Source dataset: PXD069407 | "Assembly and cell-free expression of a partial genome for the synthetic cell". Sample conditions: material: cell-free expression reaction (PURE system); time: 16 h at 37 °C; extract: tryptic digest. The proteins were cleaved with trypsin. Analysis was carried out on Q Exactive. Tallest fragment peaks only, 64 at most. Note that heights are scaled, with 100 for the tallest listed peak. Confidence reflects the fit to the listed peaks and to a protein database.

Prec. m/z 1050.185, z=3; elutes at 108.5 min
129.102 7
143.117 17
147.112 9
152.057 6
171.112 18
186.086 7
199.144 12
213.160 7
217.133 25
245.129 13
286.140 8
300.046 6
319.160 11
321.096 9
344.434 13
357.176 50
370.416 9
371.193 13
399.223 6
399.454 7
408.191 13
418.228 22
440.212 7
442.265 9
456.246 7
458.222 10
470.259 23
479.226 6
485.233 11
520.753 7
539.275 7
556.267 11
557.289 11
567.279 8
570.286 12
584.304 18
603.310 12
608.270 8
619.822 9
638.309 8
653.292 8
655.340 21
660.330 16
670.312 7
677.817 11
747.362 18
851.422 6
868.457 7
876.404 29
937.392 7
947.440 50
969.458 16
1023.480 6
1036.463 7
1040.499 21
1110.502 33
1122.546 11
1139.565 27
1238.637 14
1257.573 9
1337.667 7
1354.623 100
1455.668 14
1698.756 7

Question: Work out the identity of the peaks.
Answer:
y1-H2O 129.10
a2 143.12
y1 147.11
b2 171.11
internal NA 186.09
internal VV 199.14
internal VL 213.16
internal PF-CO 217.13
internal PF 245.13
b3 286.14
y3 319.16
b4 357.18
internal VDAI 399.22
internal PFY 408.19
y4 418.23
a5 442.27
internal VLDQ 456.25
internal LDQT 458.22
b5 470.26
internal PFYA 479.23
b6-NH3 567.28
b6 584.30
y6 603.31
internal PFYAE 608.27
b7-NH3 638.31
b7 655.34
y7 660.33
y13++ 677.82
y8 747.36
y9 876.40
y10 947.44
b10 969.46
b11-NH3 1023.48
b11 1040.50
y11 1110.50
b12-NH3 1122.55
b12 1139.57
b13 1238.64
y12 1257.57
y13 1354.62
y14 1455.67
y16 1698.76

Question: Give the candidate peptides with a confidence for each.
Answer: AVDAINAGQEAVVVLDQTPFYAESGGQVGDK [almost certain, 99%]

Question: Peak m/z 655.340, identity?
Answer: Peak at m/z 655.340, assigned b7: the first 7 residues (AVDAINA), charge 1+.

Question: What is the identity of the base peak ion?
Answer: m/z 1354.623 represents y13, namely the last 13 residues (PFYAESGGQVGDK), charge 1+.

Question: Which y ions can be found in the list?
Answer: y1, y3, y4, y6, y7, y8, y9, y10, y11, y12, y13, y14 and y16.